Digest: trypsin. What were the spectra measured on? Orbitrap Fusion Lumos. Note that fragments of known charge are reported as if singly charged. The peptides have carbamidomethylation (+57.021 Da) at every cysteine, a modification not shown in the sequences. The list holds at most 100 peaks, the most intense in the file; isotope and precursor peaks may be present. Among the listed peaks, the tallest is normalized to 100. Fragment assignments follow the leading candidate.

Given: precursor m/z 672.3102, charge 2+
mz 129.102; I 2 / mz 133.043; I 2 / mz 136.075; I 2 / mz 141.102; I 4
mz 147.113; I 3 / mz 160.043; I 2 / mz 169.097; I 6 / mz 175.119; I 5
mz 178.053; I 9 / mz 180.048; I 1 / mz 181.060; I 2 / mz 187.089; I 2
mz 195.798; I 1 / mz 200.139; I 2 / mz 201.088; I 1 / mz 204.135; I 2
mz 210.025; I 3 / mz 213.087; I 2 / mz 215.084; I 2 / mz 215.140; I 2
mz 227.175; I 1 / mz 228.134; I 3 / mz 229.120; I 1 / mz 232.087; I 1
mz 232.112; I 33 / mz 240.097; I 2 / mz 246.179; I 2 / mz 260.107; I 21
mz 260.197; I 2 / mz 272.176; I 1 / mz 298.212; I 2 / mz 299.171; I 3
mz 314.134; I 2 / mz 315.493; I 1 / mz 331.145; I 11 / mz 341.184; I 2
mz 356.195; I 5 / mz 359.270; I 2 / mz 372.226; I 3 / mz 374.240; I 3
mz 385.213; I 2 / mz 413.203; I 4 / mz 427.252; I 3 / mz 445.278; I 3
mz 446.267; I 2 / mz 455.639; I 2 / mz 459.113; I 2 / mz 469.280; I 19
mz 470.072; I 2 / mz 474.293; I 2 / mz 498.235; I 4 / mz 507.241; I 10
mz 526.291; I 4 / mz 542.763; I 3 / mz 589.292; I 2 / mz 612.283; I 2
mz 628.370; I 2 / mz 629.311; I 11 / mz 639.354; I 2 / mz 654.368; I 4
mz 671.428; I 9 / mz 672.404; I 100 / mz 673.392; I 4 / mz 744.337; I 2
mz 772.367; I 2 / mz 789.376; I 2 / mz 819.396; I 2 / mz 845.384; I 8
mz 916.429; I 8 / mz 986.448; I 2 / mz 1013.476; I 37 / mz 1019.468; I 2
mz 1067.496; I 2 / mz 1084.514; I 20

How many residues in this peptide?
Residue count: 12.

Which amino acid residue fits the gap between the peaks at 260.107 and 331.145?
The interval measures 71.038 and matches alanine (A), residue mass 71.037.

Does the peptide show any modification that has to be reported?
Nope.

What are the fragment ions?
{"147.113": "y1", "372.226": "y3", "469.280": "y4", "629.311": "y5", "744.337": "y6", "845.384": "y7", "916.429": "y8", "1013.476": "y9", "507.241": "y9²⁺", "1084.514": "y10", "542.763": "y10²⁺", "260.107": "b2", "331.145": "b3", "129.102": "y1-H2O", "612.283": "y5-NH3", "498.235": "y9-H2O²⁺", "1067.496": "y10-NH3", "133.043": "a1", "232.112": "a2", "141.102": "int. AP-CO", "169.097": "int. AP", "341.184": "int. APAT"}

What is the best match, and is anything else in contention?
{"CVAPATDCPPQK": "high, 99%"}

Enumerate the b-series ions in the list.
b2 and b3.

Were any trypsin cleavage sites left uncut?
Missed sites: 0.

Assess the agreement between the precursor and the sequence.
m/z calculated: 672.3078. Resulting error: +3.6 ppm.

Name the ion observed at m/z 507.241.
Peak m/z 507.241 -> y9²⁺: the last 9 residues (PATDCPPQK), charge 2+.